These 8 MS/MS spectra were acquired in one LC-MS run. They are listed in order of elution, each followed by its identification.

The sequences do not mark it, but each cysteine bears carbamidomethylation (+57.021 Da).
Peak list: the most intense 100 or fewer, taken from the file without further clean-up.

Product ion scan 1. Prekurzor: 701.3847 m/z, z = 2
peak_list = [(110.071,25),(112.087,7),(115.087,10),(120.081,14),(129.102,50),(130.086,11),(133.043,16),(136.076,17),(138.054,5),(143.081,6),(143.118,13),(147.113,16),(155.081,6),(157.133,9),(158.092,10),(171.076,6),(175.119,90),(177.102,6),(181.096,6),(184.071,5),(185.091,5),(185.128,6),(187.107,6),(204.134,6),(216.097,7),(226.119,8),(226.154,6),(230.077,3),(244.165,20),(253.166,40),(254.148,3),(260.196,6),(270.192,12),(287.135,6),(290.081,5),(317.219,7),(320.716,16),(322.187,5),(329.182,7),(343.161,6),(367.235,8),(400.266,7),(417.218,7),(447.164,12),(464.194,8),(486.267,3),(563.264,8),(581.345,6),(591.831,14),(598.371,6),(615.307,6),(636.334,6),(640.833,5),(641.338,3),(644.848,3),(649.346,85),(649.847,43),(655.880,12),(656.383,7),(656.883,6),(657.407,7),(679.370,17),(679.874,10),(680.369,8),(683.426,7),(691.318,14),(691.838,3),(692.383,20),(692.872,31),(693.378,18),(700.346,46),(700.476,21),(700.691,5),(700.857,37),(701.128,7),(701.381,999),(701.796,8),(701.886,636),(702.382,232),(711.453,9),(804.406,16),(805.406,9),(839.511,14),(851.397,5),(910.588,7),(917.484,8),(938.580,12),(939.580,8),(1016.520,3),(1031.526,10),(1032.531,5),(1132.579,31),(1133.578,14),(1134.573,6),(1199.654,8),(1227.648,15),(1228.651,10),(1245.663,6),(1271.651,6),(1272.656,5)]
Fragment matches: 175.119 -> y(1) +R, 464.194 -> y(3) +CE, 563.264 -> y(4) +V, 691.318 -> y(5) +Q, 804.406 -> y(6) +L, 917.484 -> y(7) +L, 1031.526 -> y(8) +N, 1132.579 -> y(9) +T, 644.848 -> y(10)²⁺ +R, 270.192 -> b(2) +IR, 598.371 -> b(5) +TNL, 711.453 -> b(6) +L, 839.511 -> b(7) +Q, 938.580 -> b(8) +V, 1227.648 -> b(10) +CE, 158.092 -> y(1)-NH3, 287.135 -> y(2)-NH3, 447.164 -> y(3)-NH3, 1271.651 -> y(10)-NH3, 636.334 -> y(10)-NH3²⁺, 253.166 -> b(2)-NH3, 581.345 -> b(5)-NH3, 910.588 -> a(8), 1199.654 -> a(10), 692.383 -> p-H2O²⁺, 692.872 -> p-NH3²⁺, 701.381 -> p²⁺, 329.182 -> internal TNL, 112.087 -> imm(R-NH3), 133.043 -> imm(C(cam)), 693.378 -> p-NH3²⁺+i, 701.886 -> p²⁺+i, 702.382 -> p²⁺+2i, 805.406 -> y(6)+i, 939.580 -> b(8)+i, 1032.531 -> y(8)+i, 1133.578 -> y(9)+i, 1134.573 -> y(9)+2i, 1228.651 -> b(10)+i, 1272.656 -> y(10)-NH3+i
Potential peptides:
1. IRTNLLQVCER, 0.99
Calculated monoisotopic mass: 1400.7558 Da
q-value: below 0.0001
Source protein: Vinculin (VCL, P18206)
Taxon: Homo sapiens

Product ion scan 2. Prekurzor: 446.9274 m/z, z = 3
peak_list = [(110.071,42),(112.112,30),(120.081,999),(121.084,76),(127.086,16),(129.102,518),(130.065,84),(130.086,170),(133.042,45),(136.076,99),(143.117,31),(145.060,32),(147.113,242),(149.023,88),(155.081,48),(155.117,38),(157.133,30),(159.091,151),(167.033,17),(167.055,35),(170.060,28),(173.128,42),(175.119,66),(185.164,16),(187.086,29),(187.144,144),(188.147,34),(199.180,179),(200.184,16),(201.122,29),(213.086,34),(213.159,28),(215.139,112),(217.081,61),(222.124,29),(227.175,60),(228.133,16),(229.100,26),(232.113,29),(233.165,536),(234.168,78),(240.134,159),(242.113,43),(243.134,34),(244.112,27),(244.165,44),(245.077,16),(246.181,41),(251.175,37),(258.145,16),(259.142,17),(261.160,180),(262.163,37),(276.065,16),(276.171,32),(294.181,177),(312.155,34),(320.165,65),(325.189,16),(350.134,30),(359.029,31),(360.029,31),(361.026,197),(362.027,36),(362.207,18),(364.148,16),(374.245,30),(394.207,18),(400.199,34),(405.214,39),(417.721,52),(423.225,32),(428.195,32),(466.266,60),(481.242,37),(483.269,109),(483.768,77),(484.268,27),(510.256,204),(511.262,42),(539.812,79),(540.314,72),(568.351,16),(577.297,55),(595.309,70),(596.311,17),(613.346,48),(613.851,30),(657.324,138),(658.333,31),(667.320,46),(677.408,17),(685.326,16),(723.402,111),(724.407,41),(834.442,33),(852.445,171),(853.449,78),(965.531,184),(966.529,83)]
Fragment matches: 147.113 -> y(1) +K, 246.181 -> y(2) +V, 466.266 -> y(4) +GY, 595.309 -> y(5) +E, 723.402 -> y(6) +K, 362.207 -> y(6)²⁺, 852.445 -> y(7) +E, 965.531 -> y(8) +L, 483.269 -> y(8)²⁺, 539.812 -> y(9)²⁺ +I, 613.346 -> y(10)²⁺ +F, 261.160 -> b(2) +LF, 374.245 -> b(3) +I, 129.102 -> y(1)-H2O, 130.086 -> y(1)-NH3, 577.297 -> y(5)-H2O, 834.442 -> y(7)-H2O, 417.721 -> y(7)-H2O²⁺, 233.165 -> a(2), 199.180 -> internal IL-CO, 215.139 -> internal LE-CO, 227.175 -> internal IL, 240.134 -> internal EK-H2O, 243.134 -> internal LE, 258.145 -> internal EK, 350.134 -> internal EGY, 120.081 -> imm(F), 136.076 -> imm(Y), 121.084 -> imm(F)+i, 200.184 -> internal IL-CO+i, 234.168 -> a(2)+i, 262.163 -> b(2)+i, 483.768 -> y(8)²⁺+i, 484.268 -> y(8)²⁺+2i, 540.314 -> y(9)²⁺+i, 596.311 -> y(5)+i, 613.851 -> y(10)²⁺+i, 724.407 -> y(6)+i, 853.449 -> y(7)+i, 966.529 -> y(8)+i
Potential peptides:
1. LFILEKEGYVK, 0.99
Calculated monoisotopic mass: 1337.7595 Da
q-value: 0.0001
Source protein: Hedgehog-interacting protein (HHIP, Q96QV1)
Taxon: Homo sapiens

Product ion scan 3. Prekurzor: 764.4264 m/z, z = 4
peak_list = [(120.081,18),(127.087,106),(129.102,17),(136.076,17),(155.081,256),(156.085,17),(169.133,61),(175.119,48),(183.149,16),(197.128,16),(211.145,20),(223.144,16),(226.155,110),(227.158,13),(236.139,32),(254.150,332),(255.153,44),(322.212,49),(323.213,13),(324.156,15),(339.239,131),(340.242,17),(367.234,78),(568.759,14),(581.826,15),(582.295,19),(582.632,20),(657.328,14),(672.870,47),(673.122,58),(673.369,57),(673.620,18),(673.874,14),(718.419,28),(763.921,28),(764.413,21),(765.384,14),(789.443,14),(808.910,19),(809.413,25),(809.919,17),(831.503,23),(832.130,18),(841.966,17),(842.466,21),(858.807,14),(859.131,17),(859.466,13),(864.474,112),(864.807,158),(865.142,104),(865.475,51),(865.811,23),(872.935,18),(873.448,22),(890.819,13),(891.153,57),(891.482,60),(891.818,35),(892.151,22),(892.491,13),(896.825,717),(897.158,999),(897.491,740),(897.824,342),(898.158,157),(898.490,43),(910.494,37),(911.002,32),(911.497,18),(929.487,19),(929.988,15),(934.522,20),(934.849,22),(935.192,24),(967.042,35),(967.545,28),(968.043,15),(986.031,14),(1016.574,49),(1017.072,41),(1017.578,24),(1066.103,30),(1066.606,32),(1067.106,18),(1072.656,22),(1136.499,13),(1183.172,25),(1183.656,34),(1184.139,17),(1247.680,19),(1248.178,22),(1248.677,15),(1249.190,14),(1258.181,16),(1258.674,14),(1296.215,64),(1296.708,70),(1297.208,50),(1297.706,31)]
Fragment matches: 175.119 -> y(1) +R, 718.419 -> y(6), 831.503 -> y(7) +L, 1072.656 -> y(9) +QI, 841.966 -> y(14)²⁺, 910.494 -> y(15)²⁺ +H, 967.042 -> y(16)²⁺ +L, 1016.574 -> y(17)²⁺ +V, 1066.103 -> y(18)²⁺ +V, 1183.172 -> y(20)²⁺ +SF, 1247.680 -> y(21)²⁺ +E, 832.130 -> y(21)³⁺, 1296.215 -> y(22)²⁺ +P, 864.474 -> y(22)³⁺, 896.825 -> y(23)³⁺ +P, 155.081 -> b(2) +GP, 254.150 -> b(3) +V, 367.234 -> b(4) +L, 934.522 -> b(17)²⁺, 236.139 -> b(3)-H2O, 127.087 -> a(2), 226.155 -> a(3), 339.239 -> a(4), 169.133 -> internal PV-CO, 183.149 -> internal LP-CO, 197.128 -> internal PV, 211.145 -> internal LP, 324.156 -> internal PPE, 657.328 -> internal PPESFV, 120.081 -> imm(F), 156.085 -> b(2)+i, 227.158 -> a(3)+i, 255.153 -> b(3)+i, 340.242 -> a(4)+i, 842.466 -> y(14)²⁺+i, 864.807 -> y(22)³⁺+i, 865.142 -> y(22)³⁺+2i, 865.475 -> y(22)³⁺+3i, 897.158 -> y(23)³⁺+i, 897.491 -> y(23)³⁺+2i, 897.824 -> y(23)³⁺+3i, 911.002 -> y(15)²⁺+i, 911.497 -> y(15)²⁺+2i, 967.545 -> y(16)²⁺+i, 968.043 -> y(16)²⁺+2i, 1017.072 -> y(17)²⁺+i, 1017.578 -> y(17)²⁺+2i, 1066.606 -> y(18)²⁺+i, 1067.106 -> y(18)²⁺+2i, 1248.178 -> y(21)²⁺+i, 1248.677 -> y(21)²⁺+2i, 1296.708 -> y(22)²⁺+i, 1297.208 -> y(22)²⁺+2i, 1297.706 -> y(22)²⁺+3i
Potential peptides:
1. GPVLPPESFVVLHRPNQDQILTNLSKR, 0.99
Calculated monoisotopic mass: 3053.6774 Da
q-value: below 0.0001
Source protein: Procollagen C-endopeptidase enhancer 1 (PCOLCE, Q15113)
Taxon: Homo sapiens

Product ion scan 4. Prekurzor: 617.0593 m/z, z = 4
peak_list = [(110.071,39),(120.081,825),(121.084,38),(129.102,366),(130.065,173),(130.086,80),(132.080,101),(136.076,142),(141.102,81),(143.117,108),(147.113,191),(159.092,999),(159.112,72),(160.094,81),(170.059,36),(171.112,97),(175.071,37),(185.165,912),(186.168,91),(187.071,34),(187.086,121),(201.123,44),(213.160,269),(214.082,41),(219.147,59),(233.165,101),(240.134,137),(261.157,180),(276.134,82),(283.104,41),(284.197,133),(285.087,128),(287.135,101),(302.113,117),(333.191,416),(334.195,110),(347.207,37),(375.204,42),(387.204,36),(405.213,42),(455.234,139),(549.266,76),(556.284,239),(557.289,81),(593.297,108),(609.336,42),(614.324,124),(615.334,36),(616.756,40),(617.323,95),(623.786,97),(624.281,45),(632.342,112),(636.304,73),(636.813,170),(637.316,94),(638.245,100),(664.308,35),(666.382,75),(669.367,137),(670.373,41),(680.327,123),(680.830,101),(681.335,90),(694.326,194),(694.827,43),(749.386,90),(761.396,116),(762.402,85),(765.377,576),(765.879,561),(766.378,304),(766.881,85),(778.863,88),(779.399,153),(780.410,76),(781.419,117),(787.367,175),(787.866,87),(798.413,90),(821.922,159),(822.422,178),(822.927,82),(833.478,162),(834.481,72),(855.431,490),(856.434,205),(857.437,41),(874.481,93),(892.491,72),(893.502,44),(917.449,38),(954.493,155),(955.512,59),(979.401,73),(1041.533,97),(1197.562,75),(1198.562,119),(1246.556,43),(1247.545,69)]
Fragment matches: 147.113 -> y(1) +K, 261.157 -> y(2) +N, 455.234 -> y(4) +GH, 556.284 -> y(5) +T, 669.367 -> y(6) +I, 798.413 -> y(7) +E, 855.431 -> y(8) +G, 954.493 -> y(9) +V, 1041.533 -> y(10) +S, 593.297 -> y(12)²⁺ +GS, 636.813 -> y(13)²⁺ +S, 694.326 -> y(14)²⁺ +D, 787.367 -> y(15)²⁺ +W, 917.449 -> y(17)²⁺ +FL, 405.213 -> b(3) +EKF, 632.342 -> b(6) +GAV, 779.399 -> b(7) +F, 892.491 -> b(8) +L, 129.102 -> y(1)-H2O, 130.086 -> y(1)-NH3, 778.863 -> y(15)-NH3²⁺, 240.134 -> b(2)-H2O, 387.204 -> b(3)-H2O, 614.324 -> b(6)-H2O, 761.396 -> b(7)-H2O, 874.481 -> b(8)-H2O, 143.117 -> internal AV-CO, 171.112 -> internal AV, 175.071 -> internal SS, 187.071 -> internal GE, 276.134 -> internal FGA, 302.113 -> internal WD, 333.191 -> internal KFG, 375.204 -> internal FGAV, 110.071 -> imm(H), 120.081 -> imm(F), 159.092 -> imm(W), 121.084 -> imm(F)+i, 160.094 -> imm(W)+i, 334.195 -> internal KFG+i, 557.289 -> y(5)+i, 637.316 -> y(13)²⁺+i, 670.373 -> y(6)+i, 694.827 -> y(14)²⁺+i, 762.402 -> b(7)-H2O+i, 787.866 -> y(15)²⁺+i, 856.434 -> y(8)+i, 857.437 -> y(8)+2i, 893.502 -> b(8)+i
Potential peptides:
1. EKFGAVFLWDSGSSVGEITGHNK, 0.99
Calculated monoisotopic mass: 2464.2023 Da
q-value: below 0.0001
Source protein: WD repeat-containing protein 1 (WDR1, O75083)
Taxon: Homo sapiens

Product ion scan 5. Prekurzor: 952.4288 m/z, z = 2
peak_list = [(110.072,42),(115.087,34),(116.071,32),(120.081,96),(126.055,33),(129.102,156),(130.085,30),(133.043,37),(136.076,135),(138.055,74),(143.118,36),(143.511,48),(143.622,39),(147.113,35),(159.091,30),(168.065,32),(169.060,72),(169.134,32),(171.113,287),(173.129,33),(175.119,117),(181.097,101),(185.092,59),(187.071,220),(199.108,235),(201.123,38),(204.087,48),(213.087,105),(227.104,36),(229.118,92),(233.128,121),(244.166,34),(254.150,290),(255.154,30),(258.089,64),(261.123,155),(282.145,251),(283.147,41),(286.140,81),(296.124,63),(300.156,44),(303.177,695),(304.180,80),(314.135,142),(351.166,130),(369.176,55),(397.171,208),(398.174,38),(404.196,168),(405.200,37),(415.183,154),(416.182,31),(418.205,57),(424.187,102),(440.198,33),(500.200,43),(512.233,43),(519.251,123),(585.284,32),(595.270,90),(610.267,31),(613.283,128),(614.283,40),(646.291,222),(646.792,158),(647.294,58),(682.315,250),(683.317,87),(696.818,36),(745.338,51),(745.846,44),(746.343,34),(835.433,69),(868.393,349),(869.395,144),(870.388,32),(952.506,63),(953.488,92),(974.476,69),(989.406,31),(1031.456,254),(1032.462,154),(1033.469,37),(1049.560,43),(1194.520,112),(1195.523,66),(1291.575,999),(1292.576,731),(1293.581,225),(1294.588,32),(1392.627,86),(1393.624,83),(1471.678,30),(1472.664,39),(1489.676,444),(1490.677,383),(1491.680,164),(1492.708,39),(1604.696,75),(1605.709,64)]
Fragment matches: 175.119 -> y(1) +R, 303.177 -> y(2) +Q, 418.205 -> y(3) +D, 519.251 -> y(4) +T, 682.315 -> y(5) +Y, 868.393 -> y(6) +W, 1031.456 -> y(7) +Y, 1194.520 -> y(8) +Y, 1291.575 -> y(9) +P, 646.291 -> y(9)²⁺, 1392.627 -> y(10) +T, 696.818 -> y(10)²⁺, 1489.676 -> y(11) +P, 745.338 -> y(11)²⁺, 1604.696 -> y(12) +D, 187.071 -> b(2) +EG, 300.156 -> b(3) +I, 415.183 -> b(4) +D, 512.233 -> b(5) +P, 613.283 -> b(6) +T, 169.060 -> b(2)-H2O, 282.145 -> b(3)-H2O, 397.171 -> b(4)-H2O, 595.270 -> b(6)-H2O, 585.284 -> a(6), 143.118 -> internal GI-CO, 171.113 -> internal GI, 181.097 -> internal PT-H2O, 185.092 -> internal DP-CO, 199.108 -> internal PT, 201.123 -> internal ID-CO, 213.087 -> internal DP, 229.118 -> internal ID, 233.128 -> internal PY-CO, 261.123 -> internal PY, 286.140 -> internal GID, 296.124 -> internal DPT-H2O, 314.135 -> internal DPT, 424.187 -> internal PYY, 610.267 -> internal PYYW, 136.076 -> imm(Y), 159.091 -> imm(W), 283.147 -> b(3)-H2O+i, 304.180 -> y(2)+i, 398.174 -> b(4)-H2O+i, 416.182 -> b(4)+i, 614.283 -> b(6)+i, 646.792 -> y(9)²⁺+i, 647.294 -> y(9)²⁺+2i, 683.317 -> y(5)+i, 745.846 -> y(11)²⁺+i, 746.343 -> y(11)²⁺+2i, 869.395 -> y(6)+i, 1032.462 -> y(7)+i, 1033.469 -> y(7)+2i, 1195.523 -> y(8)+i, 1292.576 -> y(9)+i, 1293.581 -> y(9)+2i, 1294.588 -> y(9)+3i, 1393.624 -> y(10)+i, 1490.677 -> y(11)+i, 1491.680 -> y(11)+2i, 1605.709 -> y(12)+i
Potential peptides:
1. EGIDPTPYYWYTDQR, 0.99
Calculated monoisotopic mass: 1902.8424 Da
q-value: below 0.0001
Source protein: Asparagine--tRNA ligase, cytoplasmic (NARS1, O43776)
Taxon: Homo sapiens

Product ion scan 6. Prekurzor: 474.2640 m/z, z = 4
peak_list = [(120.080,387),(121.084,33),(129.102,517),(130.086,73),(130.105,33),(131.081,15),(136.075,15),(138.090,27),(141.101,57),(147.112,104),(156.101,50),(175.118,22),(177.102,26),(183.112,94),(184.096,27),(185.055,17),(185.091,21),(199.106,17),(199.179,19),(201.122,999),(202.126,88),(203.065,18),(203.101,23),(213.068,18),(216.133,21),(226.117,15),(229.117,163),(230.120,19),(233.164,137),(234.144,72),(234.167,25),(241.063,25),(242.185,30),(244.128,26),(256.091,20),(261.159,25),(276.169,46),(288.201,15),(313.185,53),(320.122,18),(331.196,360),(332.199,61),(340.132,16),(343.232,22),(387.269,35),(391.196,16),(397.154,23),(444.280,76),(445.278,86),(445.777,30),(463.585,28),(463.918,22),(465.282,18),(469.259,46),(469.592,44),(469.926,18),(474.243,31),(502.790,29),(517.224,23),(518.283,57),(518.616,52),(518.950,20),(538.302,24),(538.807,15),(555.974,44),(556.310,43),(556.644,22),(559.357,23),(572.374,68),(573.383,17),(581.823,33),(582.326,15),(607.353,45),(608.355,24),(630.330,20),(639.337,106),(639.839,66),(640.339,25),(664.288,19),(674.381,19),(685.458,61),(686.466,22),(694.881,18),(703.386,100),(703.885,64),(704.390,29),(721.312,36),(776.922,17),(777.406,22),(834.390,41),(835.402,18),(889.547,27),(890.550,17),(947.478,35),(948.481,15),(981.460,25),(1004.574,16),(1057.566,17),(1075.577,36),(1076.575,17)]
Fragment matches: 147.112 -> y(1) +K, 234.144 -> y(2) +S, 331.196 -> y(3) +P, 444.280 -> y(4) +I, 572.374 -> y(5) +K, 685.458 -> y(6) +L, 343.232 -> y(6)²⁺, 889.547 -> y(8) +GF, 445.278 -> y(8)²⁺, 1004.574 -> y(9) +D, 502.790 -> y(9)²⁺, 581.823 -> y(11)²⁺ +SA, 639.337 -> y(12)²⁺ +D, 703.386 -> y(13)²⁺ +K, 469.259 -> y(13)³⁺, 776.922 -> y(14)²⁺ +F, 518.283 -> y(14)³⁺, 555.974 -> y(15)³⁺ +L, 229.117 -> b(2) +DL, 129.102 -> y(1)-H2O, 130.086 -> y(1)-NH3, 216.133 -> y(2)-H2O, 313.185 -> y(3)-H2O, 630.330 -> y(12)-H2O²⁺, 201.122 -> a(2), 185.055 -> internal DS-H2O, 185.091 -> internal PS, 203.065 -> internal DS, 233.164 -> internal LF-CO, 242.185 -> internal LK, 244.128 -> internal KD, 261.159 -> internal LF, 276.169 -> internal FK, 320.122 -> internal DGF, 391.196 -> internal FKD, 120.080 -> imm(F), 121.084 -> imm(F)+i, 130.105 -> y(1)-H2O+i, 202.126 -> a(2)+i, 230.120 -> b(2)+i, 234.167 -> internal LF-CO+i, 332.199 -> y(3)+i, 445.777 -> y(8)²⁺+i, 469.592 -> y(13)³⁺+i, 469.926 -> y(13)³⁺+2i, 518.616 -> y(14)³⁺+i, 518.950 -> y(14)³⁺+2i, 556.310 -> y(15)³⁺+i, 556.644 -> y(15)³⁺+2i, 573.383 -> y(5)+i, 582.326 -> y(11)²⁺+i, 639.839 -> y(12)²⁺+i, 640.339 -> y(12)²⁺+2i, 686.466 -> y(6)+i, 703.885 -> y(13)²⁺+i, 704.390 -> y(13)²⁺+2i, 890.550 -> y(8)+i
Potential peptides:
1. DLLFKDSADGFLKIPSK, 0.99
Calculated monoisotopic mass: 1893.0248 Da
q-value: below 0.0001
Source protein: Serotransferrin (TF, Q29443)
Taxon: Bos taurus

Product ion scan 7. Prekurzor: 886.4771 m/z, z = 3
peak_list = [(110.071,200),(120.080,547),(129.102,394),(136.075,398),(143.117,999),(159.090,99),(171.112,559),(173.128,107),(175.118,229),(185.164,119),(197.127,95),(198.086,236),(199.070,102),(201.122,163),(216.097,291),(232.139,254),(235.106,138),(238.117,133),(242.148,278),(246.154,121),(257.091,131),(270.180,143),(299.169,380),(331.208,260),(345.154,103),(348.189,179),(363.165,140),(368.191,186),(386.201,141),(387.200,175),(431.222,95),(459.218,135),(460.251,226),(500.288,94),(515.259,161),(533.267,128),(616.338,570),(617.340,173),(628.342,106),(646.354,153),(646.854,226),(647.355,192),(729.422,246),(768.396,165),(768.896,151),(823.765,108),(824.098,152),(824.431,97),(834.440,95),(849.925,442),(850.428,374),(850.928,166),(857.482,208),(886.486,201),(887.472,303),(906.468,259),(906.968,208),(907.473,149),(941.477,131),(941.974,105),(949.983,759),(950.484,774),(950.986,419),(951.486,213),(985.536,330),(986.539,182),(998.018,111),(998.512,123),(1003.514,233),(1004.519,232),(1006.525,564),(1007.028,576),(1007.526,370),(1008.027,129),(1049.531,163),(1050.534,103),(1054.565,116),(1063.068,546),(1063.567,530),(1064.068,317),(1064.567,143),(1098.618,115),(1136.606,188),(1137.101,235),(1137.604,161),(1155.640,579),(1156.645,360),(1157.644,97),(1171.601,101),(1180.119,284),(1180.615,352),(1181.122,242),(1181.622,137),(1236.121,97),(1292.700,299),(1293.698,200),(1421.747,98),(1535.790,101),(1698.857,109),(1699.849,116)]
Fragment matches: 175.118 -> y(1) +R, 232.139 -> y(2) +G, 331.208 -> y(3) +V, 460.251 -> y(4) +E, 616.338 -> y(6) +GV, 729.422 -> y(7) +I, 857.482 -> y(8) +Q, 985.536 -> y(9) +Q, 1098.618 -> y(10) +I, 1155.640 -> y(11) +G, 1292.700 -> y(12) +H, 646.854 -> y(12)²⁺, 1421.747 -> y(13) +E, 1535.790 -> y(14) +N, 768.396 -> y(14)²⁺, 1698.857 -> y(15) +Y, 849.925 -> y(15)²⁺, 906.468 -> y(16)²⁺ +I, 949.983 -> y(17)²⁺ +S, 1006.525 -> y(18)²⁺ +L, 1063.068 -> y(19)²⁺ +L, 1136.606 -> y(20)²⁺ +F, 1180.119 -> y(21)²⁺ +S, 171.112 -> b(2) +GI, 299.169 -> b(3) +Q, 386.201 -> b(4) +S, 533.267 -> b(5) +F, 646.354 -> b(6) +L, 941.477 -> y(17)-NH3²⁺, 998.018 -> y(18)-NH3²⁺, 1054.565 -> y(19)-NH3²⁺, 1171.601 -> y(21)-NH3²⁺, 368.191 -> b(4)-H2O, 515.259 -> b(5)-H2O, 628.342 -> b(6)-H2O, 143.117 -> a(2), 173.128 -> internal LS-CO, 198.086 -> internal QS-H2O, 201.122 -> internal LS, 216.097 -> internal QS, 235.106 -> internal SF, 242.148 -> internal IQ, 270.180 -> internal IGV, 345.154 -> internal QSF-H2O, 348.189 -> internal SFL, 363.165 -> internal QSF, 110.071 -> imm(H), 120.080 -> imm(F), 136.075 -> imm(Y), 617.340 -> y(6)+i, 647.355 -> y(12)²⁺+i, 768.896 -> y(14)²⁺+i, 850.428 -> y(15)²⁺+i, 850.928 -> y(15)²⁺+2i, 906.968 -> y(16)²⁺+i, 907.473 -> y(16)²⁺+2i, 941.974 -> y(17)-NH3²⁺+i, 950.484 -> y(17)²⁺+i, 950.986 -> y(17)²⁺+2i, 951.486 -> y(17)²⁺+3i, 986.539 -> y(9)+i, 998.512 -> y(18)-NH3²⁺+i, 1007.028 -> y(18)²⁺+i, 1007.526 -> y(18)²⁺+2i, 1008.027 -> y(18)²⁺+3i, 1063.567 -> y(19)²⁺+i, 1064.068 -> y(19)²⁺+2i, 1064.567 -> y(19)²⁺+3i, 1137.101 -> y(20)²⁺+i, 1137.604 -> y(20)²⁺+2i, 1156.645 -> y(11)+i, 1157.644 -> y(11)+2i, 1180.615 -> y(21)²⁺+i, 1181.122 -> y(21)²⁺+2i, 1181.622 -> y(21)²⁺+3i, 1293.698 -> y(12)+i, 1699.849 -> y(15)+i
Potential peptides:
1. GIQSFLLSIYNEHGIQQIGVEVGR, 0.99
Calculated monoisotopic mass: 2656.3973 Da
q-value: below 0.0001
Source protein: Collagen alpha-1(XI) chain (COL11A1, P12107)
Taxon: Homo sapiens

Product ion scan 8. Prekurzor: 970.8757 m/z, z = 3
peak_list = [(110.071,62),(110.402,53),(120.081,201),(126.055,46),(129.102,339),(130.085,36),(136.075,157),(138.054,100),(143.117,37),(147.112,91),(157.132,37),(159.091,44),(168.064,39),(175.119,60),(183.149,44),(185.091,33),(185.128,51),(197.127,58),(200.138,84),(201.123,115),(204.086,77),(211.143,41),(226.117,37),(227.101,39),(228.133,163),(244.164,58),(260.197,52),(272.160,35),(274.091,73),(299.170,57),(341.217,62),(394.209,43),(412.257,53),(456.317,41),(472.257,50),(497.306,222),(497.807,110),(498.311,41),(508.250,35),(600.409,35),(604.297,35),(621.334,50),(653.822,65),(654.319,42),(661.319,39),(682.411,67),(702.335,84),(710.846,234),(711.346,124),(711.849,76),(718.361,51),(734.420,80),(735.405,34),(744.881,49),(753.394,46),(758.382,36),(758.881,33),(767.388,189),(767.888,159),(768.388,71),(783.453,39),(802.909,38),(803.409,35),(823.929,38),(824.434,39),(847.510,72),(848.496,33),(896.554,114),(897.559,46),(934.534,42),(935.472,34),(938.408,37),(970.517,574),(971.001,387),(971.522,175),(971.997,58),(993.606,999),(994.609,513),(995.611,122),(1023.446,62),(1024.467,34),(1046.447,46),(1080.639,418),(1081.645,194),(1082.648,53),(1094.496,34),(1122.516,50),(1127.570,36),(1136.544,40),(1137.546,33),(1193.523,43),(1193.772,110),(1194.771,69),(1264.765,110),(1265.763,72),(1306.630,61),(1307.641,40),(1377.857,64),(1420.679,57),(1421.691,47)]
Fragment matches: 147.112 -> y(1) +K, 260.197 -> y(2) +L, 600.409 -> y(5) +NLL, 896.554 -> y(8) +PAQ, 993.606 -> y(9) +P, 497.306 -> y(9)²⁺, 1080.639 -> y(10) +S, 1264.765 -> y(12) +AL, 1377.857 -> y(13) +L, 1122.516 -> b(12), 1306.630 -> b(14) +AL, 653.822 -> b(14)²⁺, 1420.679 -> b(15) +N, 710.846 -> b(15)²⁺, 767.388 -> b(16)²⁺ +I, 823.929 -> b(17)²⁺ +L, 129.102 -> y(1)-H2O, 130.085 -> y(1)-NH3, 211.143 -> b(2)-NH3, 472.257 -> b(5)-NH3, 702.335 -> b(15)-NH3²⁺, 758.382 -> b(16)-H2O²⁺, 157.132 -> internal AL-CO, 185.091 -> internal SP, 185.128 -> internal AL, 200.138 -> internal LN-CO, 201.123 -> internal LS, 228.133 -> internal LN, 272.160 -> internal ALS, 299.170 -> internal ALN, 341.217 -> internal LNI, 394.209 -> internal PPAQ, 412.257 -> internal ALNI, 508.250 -> internal PPAQN, 621.334 -> internal PPAQNL, 120.081 -> imm(F), 497.807 -> y(9)²⁺+i, 498.311 -> y(9)²⁺+2i, 654.319 -> b(14)²⁺+i, 711.346 -> b(15)²⁺+i, 711.849 -> b(15)²⁺+2i, 758.881 -> b(16)-H2O²⁺+i, 767.888 -> b(16)²⁺+i, 768.388 -> b(16)²⁺+2i, 824.434 -> b(17)²⁺+i, 897.559 -> y(8)+i, 994.609 -> y(9)+i, 995.611 -> y(9)+2i, 1081.645 -> y(10)+i, 1082.648 -> y(10)+2i, 1265.763 -> y(12)+i, 1307.641 -> b(14)+i, 1421.691 -> b(15)+i
Potential peptides:
1. VKGFGGAM(+15.99)TDAAALNILALSPPAQNLLLK, 0.99
Calculated monoisotopic mass: 2909.6049 Da
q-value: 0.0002
Source protein: Lysosomal acid glucosylceramidase (GBA1, P04062)
Taxon: Homo sapiens

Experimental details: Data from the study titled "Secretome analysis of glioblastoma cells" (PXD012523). The origin of the sample is Homo sapiens. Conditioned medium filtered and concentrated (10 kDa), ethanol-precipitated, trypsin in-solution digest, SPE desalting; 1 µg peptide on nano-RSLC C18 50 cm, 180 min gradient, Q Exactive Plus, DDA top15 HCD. Experimental condition: strain: LN308 glioblastoma cell line; material: conditioned medium (secretome); medium: serum-free DMEM; extract: ethanol-precipitated proteins, tryptic digest. Cleavage enzyme: trypsin. Acquired with HCD fragmentation.